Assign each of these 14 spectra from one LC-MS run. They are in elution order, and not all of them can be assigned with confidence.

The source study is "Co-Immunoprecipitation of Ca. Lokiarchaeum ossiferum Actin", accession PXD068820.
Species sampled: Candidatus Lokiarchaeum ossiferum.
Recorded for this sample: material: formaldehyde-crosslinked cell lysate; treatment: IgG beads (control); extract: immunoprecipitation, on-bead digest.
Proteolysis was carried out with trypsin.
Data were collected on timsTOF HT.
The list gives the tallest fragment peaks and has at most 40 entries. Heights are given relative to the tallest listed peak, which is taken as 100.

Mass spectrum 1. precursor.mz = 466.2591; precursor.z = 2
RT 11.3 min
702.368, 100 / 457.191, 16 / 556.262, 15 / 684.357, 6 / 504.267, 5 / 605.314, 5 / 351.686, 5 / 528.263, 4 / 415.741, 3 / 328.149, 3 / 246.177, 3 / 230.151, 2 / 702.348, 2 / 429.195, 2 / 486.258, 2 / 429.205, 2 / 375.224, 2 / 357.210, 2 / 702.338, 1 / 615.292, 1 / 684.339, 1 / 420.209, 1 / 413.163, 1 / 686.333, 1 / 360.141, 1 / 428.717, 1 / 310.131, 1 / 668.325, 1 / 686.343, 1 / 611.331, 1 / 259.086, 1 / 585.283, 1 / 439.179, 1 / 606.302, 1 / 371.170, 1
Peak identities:
246.18 → y2 +VK
375.22 → y3 +E
504.27 → y4 +E
605.31 → y5 +T
702.37 → y6 +P
351.69 → y6++
415.74 → y7++ +K
230.15 → b2 +TK
686.33 → b6
357.21 → y3-H2O
486.26 → y4-H2O
684.36 → y6-H2O
668.33 → b6-H2O
328.15 → int(PTE)
360.14 → int(TEE)
457.19 → int(PTEE)
556.26 → int(PTEEV)
Putative IDs:
1. TKPTEEVK | 99%
Elemental formula: C40H70N10O15 | Calculated mass: 930.5022 Da | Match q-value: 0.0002

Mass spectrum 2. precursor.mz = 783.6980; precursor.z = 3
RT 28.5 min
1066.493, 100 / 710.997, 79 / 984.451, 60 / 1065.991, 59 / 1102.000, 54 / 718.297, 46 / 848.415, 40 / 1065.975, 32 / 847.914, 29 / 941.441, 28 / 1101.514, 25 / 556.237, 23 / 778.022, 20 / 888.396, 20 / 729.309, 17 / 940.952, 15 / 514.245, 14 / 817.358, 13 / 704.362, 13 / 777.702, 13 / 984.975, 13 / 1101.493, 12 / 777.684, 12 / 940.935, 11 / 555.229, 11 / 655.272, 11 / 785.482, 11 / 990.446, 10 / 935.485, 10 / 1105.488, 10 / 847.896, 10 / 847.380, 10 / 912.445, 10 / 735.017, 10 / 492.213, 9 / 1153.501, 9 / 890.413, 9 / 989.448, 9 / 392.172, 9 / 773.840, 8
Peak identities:
704.36 → y7
514.25 → y10++ +GEH
847.91 → y16++
912.45 → y17++ +E
940.94 → y18++ +G
984.45 → y19++ +S
1065.99 → y20++ +Y
711.00 → y20+++
1101.51 → y21++ +A
655.27 → b6
1102.00 → b21++
777.68 → parent-H2O+++
778.02 → parent-NH3+++
848.42 → y16++ isotope
1066.49 → y20++ isotope
Putative IDs:
1. FAYSGEPDREGIGEHTGVQGDK | 90%
Elemental formula: C100H149N29O37 | Calculated mass: 2348.0669 Da | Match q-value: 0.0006

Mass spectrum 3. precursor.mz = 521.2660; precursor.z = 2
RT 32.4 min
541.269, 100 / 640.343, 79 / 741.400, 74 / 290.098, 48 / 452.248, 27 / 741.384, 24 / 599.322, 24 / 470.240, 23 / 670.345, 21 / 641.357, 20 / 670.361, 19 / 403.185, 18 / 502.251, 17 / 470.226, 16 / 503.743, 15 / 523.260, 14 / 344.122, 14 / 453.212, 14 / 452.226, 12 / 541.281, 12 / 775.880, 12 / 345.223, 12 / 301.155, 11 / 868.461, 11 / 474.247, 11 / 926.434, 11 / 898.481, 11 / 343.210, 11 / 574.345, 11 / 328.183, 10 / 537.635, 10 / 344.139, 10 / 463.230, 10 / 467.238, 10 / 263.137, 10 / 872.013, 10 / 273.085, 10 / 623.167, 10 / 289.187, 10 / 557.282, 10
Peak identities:
289.19 → y3 +AAK
452.25 → y4 +Y
599.32 → y5 +F
670.36 → y6 +A
741.40 → y7 +A
301.16 → b4
Putative IDs:
1. SGGVAAFYAAK | 99%
Elemental formula: C48H72N12O14 | Calculated mass: 1040.5291 Da | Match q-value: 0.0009

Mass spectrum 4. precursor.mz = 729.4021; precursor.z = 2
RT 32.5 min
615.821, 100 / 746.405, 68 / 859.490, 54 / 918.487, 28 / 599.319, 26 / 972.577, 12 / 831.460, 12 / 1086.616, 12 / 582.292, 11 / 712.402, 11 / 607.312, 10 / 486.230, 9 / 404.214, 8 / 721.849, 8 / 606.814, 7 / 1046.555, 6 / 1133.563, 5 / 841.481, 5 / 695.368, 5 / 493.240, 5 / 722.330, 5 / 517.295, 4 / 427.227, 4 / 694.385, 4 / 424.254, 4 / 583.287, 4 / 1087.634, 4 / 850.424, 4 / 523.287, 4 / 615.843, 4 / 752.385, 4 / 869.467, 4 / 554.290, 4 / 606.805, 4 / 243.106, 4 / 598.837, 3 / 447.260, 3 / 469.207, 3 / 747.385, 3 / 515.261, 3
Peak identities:
447.26 → y5
746.41 → y8 +PTT
859.49 → y9 +I
972.58 → y10 +I
1086.62 → y11 +N
486.23 → b5
599.32 → b6 +I
712.40 → b7 +I
841.48 → y9-H2O
598.84 → y12-H2O++
469.21 → b5-NH3
582.29 → b6-NH3
694.39 → b7-H2O
695.37 → b7-NH3
Putative IDs:
1. TAAQNIIPTTTGAAK | 90%
Elemental formula: C62H108N18O22 | Calculated mass: 1456.7886 Da | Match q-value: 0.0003

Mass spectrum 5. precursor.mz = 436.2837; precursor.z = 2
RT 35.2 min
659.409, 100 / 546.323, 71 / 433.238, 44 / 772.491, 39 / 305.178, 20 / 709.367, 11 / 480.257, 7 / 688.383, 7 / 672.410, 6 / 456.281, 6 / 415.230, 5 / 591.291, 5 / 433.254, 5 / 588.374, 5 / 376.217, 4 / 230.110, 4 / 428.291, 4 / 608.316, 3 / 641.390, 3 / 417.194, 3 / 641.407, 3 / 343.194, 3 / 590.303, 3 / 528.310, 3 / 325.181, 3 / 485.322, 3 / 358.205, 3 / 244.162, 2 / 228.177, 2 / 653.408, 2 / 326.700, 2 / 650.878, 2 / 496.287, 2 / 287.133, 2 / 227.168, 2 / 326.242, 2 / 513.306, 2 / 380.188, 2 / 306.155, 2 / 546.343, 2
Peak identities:
305.18 → y3 +TGK
376.22 → y4 +A
433.24 → y5 +G
546.32 → y6 +L
659.41 → y7 +I
772.49 → y8 +L
326.24 → b3 +VLI
358.21 → y4-H2O
415.23 → y5-H2O
528.31 → y6-H2O
641.39 → y7-H2O
287.13 → int(GATG)
343.19 → int(LGAT)
Putative IDs:
1. VLILGATGK | 99%
Elemental formula: C40H74N10O11 | Calculated mass: 870.5539 Da | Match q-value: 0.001

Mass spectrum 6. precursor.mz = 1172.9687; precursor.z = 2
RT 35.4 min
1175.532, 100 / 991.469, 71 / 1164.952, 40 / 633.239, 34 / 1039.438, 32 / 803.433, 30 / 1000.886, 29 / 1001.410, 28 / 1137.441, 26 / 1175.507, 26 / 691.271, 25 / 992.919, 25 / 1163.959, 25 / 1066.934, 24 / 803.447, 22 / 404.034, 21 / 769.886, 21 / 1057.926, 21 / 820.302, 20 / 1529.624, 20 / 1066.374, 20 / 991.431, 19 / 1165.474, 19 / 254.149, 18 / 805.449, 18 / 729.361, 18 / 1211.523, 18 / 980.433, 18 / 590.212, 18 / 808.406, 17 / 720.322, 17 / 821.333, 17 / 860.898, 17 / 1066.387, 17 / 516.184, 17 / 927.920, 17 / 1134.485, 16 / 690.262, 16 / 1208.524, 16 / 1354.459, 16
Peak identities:
991.47 → y9
1208.52 → y11 +GC(cam)
1000.89 → y18++
1137.44 → y20++ +C(cam)I
633.24 → b5
690.26 → b6 +G
1066.37 → b9 +EC(cam)S
1354.46 → b12 +AGC(cam)
1134.49 → y10-NH3
1163.96 → parent-H2O++
Putative IDs:
1. AC(cam)IQC(cam)GEC(cam)SAGC(cam)PSGNWTAMK | 90%
Elemental formula: C92H145N29O33S5 | Calculated mass: 2343.9163 Da | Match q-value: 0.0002

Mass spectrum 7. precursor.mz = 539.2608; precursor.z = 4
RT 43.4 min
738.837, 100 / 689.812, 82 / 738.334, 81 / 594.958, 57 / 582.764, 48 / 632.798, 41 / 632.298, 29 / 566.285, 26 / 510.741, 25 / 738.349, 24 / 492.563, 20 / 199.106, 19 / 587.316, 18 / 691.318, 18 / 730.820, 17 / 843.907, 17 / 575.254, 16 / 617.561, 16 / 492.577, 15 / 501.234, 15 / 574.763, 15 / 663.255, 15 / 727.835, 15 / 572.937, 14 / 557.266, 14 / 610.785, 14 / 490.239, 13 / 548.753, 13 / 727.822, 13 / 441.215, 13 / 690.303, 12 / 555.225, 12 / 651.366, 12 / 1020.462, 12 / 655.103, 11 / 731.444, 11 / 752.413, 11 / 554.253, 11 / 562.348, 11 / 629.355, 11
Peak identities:
554.25 → y8++
582.76 → y9++ +G
632.30 → y10++ +V
689.81 → y11++ +D
738.33 → y12++ +P
492.56 → y12+++
594.96 → y15+++ +PPI
566.29 → b5
632.80 → y10++ isotope
738.84 → y12++ isotope
Putative IDs:
1. ELEPPIPDVGEYHMDTRR | 90%
Elemental formula: C93H144N26O31S | Calculated mass: 2153.0212 Da | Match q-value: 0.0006

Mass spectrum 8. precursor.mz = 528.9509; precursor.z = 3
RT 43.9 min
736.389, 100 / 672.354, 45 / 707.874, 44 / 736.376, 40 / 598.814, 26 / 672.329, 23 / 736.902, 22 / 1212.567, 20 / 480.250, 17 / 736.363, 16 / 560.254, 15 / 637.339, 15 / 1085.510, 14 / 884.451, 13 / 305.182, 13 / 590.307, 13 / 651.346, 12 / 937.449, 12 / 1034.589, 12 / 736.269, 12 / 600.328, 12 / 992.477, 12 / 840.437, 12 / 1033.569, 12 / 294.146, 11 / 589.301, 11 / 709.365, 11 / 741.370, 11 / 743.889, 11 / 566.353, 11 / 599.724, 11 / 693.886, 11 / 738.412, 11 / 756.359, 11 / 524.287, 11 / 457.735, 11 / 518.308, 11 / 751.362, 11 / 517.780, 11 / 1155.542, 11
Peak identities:
1033.57 → y8
598.81 → y9++ +Y
672.35 → y10++ +F
707.87 → y11++ +A
736.38 → y12++ +G
590.31 → y9-NH3++
Putative IDs:
1. LGAFYPDREIYLK | 90%
Elemental formula: C76H113N17O20 | Calculated mass: 1583.8348 Da | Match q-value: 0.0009

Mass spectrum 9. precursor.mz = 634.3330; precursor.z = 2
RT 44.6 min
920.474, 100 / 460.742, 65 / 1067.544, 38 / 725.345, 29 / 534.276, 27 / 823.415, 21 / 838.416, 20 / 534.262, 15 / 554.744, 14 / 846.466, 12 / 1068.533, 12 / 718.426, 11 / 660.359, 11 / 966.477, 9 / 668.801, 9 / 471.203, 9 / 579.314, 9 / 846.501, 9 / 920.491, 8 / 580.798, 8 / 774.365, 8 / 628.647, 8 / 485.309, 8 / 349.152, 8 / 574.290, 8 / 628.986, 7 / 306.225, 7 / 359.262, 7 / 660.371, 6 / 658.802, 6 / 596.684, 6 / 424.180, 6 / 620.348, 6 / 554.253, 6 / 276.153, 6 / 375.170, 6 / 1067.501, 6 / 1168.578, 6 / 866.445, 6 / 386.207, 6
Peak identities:
276.15 → y2 +EK
660.36 → y6
823.42 → y7 +Y
920.47 → y8 +P
460.74 → y8++
1067.54 → y9 +F
534.28 → y9++
1168.58 → y10 +T
574.29 → int(PYEIA)
Putative IDs:
1. VTFPYEIAAEK | 99%
Elemental formula: C60H90N12O18 | Calculated mass: 1266.6496 Da | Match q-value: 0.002

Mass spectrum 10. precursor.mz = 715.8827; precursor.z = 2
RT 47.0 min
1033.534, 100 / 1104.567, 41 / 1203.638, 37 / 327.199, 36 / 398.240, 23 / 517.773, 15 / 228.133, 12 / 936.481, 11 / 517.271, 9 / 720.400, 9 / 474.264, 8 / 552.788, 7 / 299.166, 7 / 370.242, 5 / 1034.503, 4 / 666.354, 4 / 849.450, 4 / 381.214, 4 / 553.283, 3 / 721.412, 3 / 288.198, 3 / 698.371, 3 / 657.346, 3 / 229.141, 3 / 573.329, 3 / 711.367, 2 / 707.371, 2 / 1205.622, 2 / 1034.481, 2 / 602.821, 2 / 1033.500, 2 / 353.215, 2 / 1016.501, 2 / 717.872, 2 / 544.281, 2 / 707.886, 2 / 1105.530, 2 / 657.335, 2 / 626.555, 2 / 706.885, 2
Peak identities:
288.20 → y2 +LR
474.26 → y4 +GE
573.33 → y5 +V
720.40 → y6 +F
849.45 → y7 +E
936.48 → y8 +S
1033.53 → y9 +P
517.27 → y9++
1104.57 → y10 +A
552.79 → y10++
1203.64 → y11 +V
666.35 → y12++ +Q
228.13 → b2 +VQ
327.20 → b3 +V
398.24 → b4 +A
711.37 → b7 +PSE
1016.50 → y9-NH3
544.28 → y10-NH3++
657.35 → y12-H2O++
381.21 → b4-NH3
370.24 → a4
706.89 → parent-H2O++
707.37 → parent-NH3++
Putative IDs:
1. VQVAPSEFVGELR | 99%
Elemental formula: C64H103N17O20 | Calculated mass: 1429.7565 Da | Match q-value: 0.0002

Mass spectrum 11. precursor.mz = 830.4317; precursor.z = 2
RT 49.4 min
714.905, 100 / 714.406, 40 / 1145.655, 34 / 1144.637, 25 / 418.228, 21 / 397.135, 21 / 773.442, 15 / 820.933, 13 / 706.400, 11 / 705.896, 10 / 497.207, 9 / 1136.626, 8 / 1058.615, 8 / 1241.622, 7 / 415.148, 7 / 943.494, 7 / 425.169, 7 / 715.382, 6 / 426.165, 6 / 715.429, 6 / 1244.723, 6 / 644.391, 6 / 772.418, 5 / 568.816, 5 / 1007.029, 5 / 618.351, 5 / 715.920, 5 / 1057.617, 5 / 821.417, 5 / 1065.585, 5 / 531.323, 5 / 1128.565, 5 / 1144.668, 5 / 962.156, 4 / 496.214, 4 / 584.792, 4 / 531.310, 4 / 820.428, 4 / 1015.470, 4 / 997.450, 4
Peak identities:
425.17 → y3 +ENY
1065.59 → b11
1136.63 → b12 +A
568.82 → b12++
618.35 → b13++ +V
Putative IDs:
1. AVVAHGGLVNFAVENY | 60%

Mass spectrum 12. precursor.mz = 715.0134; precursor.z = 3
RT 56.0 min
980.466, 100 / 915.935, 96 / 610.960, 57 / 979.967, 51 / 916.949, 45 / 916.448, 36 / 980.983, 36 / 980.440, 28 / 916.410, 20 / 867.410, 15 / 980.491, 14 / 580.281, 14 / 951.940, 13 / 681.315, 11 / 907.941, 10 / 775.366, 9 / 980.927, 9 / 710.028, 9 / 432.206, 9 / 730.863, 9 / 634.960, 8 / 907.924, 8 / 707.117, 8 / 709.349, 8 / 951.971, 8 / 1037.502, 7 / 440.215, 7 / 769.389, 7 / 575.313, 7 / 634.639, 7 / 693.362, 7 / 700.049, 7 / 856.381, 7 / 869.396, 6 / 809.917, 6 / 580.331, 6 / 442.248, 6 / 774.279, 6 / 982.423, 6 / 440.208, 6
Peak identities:
681.32 → y11++
730.86 → y12++ +V
867.41 → y14++ +WS
915.94 → y15++ +P
634.64 → y16+++ +A
979.97 → y17++ +G
709.35 → parent-NH3+++
980.47 → y17++ isotope
Putative IDs:
1. ALGAPWSVWTDHQDAFSVR | 90%
Elemental formula: C98H139N27O28 | Calculated mass: 2142.0283 Da | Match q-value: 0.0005

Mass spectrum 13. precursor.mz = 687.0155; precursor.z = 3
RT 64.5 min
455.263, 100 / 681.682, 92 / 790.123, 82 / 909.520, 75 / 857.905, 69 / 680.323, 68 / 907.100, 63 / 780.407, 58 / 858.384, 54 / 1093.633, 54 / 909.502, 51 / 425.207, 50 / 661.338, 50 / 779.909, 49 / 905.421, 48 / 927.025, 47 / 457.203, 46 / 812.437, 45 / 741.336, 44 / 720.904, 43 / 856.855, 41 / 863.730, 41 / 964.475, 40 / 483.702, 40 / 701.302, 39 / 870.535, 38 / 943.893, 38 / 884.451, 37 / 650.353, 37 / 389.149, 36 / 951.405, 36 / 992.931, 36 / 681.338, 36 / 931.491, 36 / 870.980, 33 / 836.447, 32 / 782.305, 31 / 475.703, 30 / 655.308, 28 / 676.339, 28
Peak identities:
909.52 → y9
455.26 → y9++
1093.63 → y11 +AL
389.15 → b3 +WDS
681.34 → parent-NH3+++
Putative IDs:
1. WDSLGEFMALPGSLTHIGK | 60%

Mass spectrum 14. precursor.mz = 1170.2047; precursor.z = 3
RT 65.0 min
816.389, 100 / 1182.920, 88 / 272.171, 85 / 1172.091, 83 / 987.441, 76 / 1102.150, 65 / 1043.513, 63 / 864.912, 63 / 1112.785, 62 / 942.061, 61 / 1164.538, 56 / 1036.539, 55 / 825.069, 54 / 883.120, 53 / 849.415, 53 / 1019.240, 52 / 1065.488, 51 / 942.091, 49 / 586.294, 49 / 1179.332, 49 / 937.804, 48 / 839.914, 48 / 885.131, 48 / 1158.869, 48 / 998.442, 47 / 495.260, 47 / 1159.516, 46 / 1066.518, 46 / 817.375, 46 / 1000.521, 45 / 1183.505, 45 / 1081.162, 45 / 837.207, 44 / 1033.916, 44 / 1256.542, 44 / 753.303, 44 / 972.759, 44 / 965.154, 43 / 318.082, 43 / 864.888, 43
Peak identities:
272.17 → y2 +PR
586.29 → y5 +ENA
816.39 → y7 +TE
1043.51 → y9 +QV
1065.49 → y27+++
1164.54 → parent-NH3+++
Putative IDs:
1. ISNSELLELEC(cam)TFMNPC(cam)ALENQVTEENAPR | 60%